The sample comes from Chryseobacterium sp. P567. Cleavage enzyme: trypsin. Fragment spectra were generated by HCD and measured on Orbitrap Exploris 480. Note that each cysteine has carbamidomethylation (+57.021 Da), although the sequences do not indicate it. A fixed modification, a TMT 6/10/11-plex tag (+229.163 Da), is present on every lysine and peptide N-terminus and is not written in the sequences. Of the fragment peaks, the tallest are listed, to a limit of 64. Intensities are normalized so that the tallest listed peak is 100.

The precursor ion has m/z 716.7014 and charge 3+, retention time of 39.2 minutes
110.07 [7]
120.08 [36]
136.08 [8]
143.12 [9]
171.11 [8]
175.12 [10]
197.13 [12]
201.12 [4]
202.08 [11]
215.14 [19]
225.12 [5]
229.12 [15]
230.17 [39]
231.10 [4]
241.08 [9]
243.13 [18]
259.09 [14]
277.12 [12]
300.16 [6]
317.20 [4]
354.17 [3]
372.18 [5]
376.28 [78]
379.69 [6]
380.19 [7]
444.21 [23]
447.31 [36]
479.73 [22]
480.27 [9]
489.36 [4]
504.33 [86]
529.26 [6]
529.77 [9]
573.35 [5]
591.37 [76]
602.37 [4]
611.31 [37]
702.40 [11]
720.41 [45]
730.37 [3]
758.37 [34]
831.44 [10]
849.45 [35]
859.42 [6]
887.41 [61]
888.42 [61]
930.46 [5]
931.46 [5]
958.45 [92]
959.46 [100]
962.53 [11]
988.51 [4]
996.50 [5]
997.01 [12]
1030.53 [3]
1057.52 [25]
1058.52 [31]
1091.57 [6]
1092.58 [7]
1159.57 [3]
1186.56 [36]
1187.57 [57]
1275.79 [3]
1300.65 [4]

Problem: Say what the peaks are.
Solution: 120.08 (immonium F), 136.08 (immonium Y), 143.12 (internal AV-CO), 171.11 (internal AV), 201.12 (internal VE-CO), 215.14 (internal EI-CO), 225.12 (internal EI-H2O), 229.12 (internal VE), 230.17 (tag ion), 231.10 (internal EE-CO), 241.08 (internal EE-H2O), 243.13 (internal EI), 259.09 (internal EE), 277.12 (internal FE), 300.16 (internal EAV), 354.17 (internal EIE-H2O), 372.18 (internal EIE), 376.28 (y1), 447.31 (y2), 504.33 (y3), 573.35 (y4-H2O), 591.37 (y4), 611.31 (b3), 702.40 (y5-H2O), 720.41 (y5), 730.37 (a4), 758.37 (b4), 831.44 (y6-H2O), 849.45 (y6), 859.42 (a5), 887.41 (b5), 888.42 (b5 iso1), 930.46 (a6), 931.46 (a6 iso1), 958.45 (b6), 959.46 (b6 iso1), 962.53 (y7), 1057.52 (b7), 1058.52 (b7 iso1), 1091.57 (y8), 1092.58 (y8 iso1), 1186.56 (b8)

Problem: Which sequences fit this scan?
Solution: AYM[Oxidation]FEAVEIEESGAK
Conf.: confident